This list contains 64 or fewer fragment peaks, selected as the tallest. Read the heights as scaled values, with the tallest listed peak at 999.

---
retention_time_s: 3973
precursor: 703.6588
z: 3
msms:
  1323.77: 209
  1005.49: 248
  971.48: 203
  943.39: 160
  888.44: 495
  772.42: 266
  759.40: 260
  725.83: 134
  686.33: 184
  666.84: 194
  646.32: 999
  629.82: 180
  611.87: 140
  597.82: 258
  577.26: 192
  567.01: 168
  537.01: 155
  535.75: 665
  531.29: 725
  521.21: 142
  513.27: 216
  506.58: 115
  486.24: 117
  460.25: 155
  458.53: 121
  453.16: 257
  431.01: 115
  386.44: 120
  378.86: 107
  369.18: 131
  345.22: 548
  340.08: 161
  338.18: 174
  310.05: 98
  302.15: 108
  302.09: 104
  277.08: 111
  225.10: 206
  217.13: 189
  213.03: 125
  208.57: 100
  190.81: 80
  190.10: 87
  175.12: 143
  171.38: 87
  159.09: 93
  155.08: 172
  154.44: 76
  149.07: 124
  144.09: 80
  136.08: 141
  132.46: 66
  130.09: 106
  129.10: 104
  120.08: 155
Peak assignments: 175.12 (y1) | 345.22 (y3) | 460.25 (y4) | 531.29 (y5) | 646.32 (y6) | 759.40 (y7) | 888.44 (y8) | 225.10 (b2) | 338.18 (b3) | 971.48 (y9-CH4SO) | 943.39 (b9-H2O) | 136.08 (Imm-Y)
First choice: SHLGNYSDSLM(ox)ELDADIGR
Estimated probability: 0.99
PTMs: oxidation on M11 | Bond coverage: 9 of 18 | Protein: Sulfatase N-terminal domain-containing protein (THSYN_18015, A0A2K8UC79) | Organism: Candidatus Thiodictyon

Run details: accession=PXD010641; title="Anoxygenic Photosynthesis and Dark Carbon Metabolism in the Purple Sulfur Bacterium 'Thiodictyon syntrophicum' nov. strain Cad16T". Taxonomy: Candidatus Thiodictyon syntrophicum str. Cad16. Sample conditions: strain: Cad16T; genome: GCA_002813775.1; material: cells from in situ dialysis bag culture; medium: autotrophic Pfennig's medium II; setting: Lake Cadagno chemocline, in situ. Protein cleavage by trypsin. Acquisition details: instrument Q Exactive, fragmentation HCD.